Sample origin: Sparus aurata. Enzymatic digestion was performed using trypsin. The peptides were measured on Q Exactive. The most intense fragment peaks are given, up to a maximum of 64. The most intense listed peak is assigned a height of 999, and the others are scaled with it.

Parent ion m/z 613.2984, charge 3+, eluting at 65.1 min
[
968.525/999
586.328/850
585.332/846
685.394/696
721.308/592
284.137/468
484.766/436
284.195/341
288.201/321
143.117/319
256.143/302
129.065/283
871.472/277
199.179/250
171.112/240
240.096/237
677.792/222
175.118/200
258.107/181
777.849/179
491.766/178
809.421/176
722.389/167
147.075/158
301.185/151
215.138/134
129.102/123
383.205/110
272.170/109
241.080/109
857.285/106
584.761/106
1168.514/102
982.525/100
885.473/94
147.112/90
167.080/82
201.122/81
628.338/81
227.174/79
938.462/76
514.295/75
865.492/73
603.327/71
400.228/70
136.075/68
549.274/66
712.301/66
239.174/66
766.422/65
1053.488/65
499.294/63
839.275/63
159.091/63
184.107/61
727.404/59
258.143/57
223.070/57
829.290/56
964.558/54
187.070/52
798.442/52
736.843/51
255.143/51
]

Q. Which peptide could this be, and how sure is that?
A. {"GIIISGEDDESHPAEIR": 0.90}

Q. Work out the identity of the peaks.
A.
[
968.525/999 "n/a"
586.328/850 "n/a"
585.332/846 "y5"
685.394/696 "n/a"
721.308/592 "y13^2"
284.137/468 "n/a"
484.766/436 "n/a"
284.195/341 "b3"
288.201/321 "y2"
143.117/319 "a2"
256.143/302 "n/a"
129.065/283 "n/a"
871.472/277 "n/a"
199.179/250 "n/a"
171.112/240 "b2"
240.096/237 "n/a"
677.792/222 "y12^2"
175.118/200 "y1"
258.107/181 "n/a"
777.849/179 "y14^2"
491.766/178 "n/a"
809.421/176 "y7"
722.389/167 "y6"
147.075/158 "n/a"
301.185/151 "n/a"
215.138/134 "n/a"
129.102/123 "n/a"
383.205/110 "n/a"
272.170/109 "n/a"
241.080/109 "n/a"
857.285/106 "n/a"
584.761/106 "y10^2"
1168.514/102 "y10"
982.525/100 "n/a"
885.473/94 "n/a"
147.112/90 "n/a"
167.080/82 "n/a"
201.122/81 "n/a"
628.338/81 "n/a"
227.174/79 "n/a"
938.462/76 "y8"
514.295/75 "n/a"
865.492/73 "n/a"
603.327/71 "n/a"
400.228/70 "n/a"
136.075/68 "n/a"
549.274/66 "n/a"
712.301/66 "y13-H2O^2"
239.174/66 "n/a"
766.422/65 "n/a"
1053.488/65 "y9"
499.294/63 "n/a"
839.275/63 "n/a"
159.091/63 "n/a"
184.107/61 "n/a"
727.404/59 "n/a"
258.143/57 "ISG internal"
223.070/57 "n/a"
829.290/56 "n/a"
964.558/54 "n/a"
187.070/52 "n/a"
798.442/52 "n/a"
736.843/51 "n/a"
255.143/51 "n/a"
]

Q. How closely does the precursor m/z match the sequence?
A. m/z (calc) = 613.3024; error = -6.5 ppm.

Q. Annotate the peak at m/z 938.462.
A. Identity of m/z 938.462: y8 - the last 8 residues (ESHPAEIR), charge 1+.

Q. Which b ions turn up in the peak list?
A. b2 and b3.

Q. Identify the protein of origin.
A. PITH domain-containing protein 1 (PITHD1, A0A671YVR8), residues 90 to 106.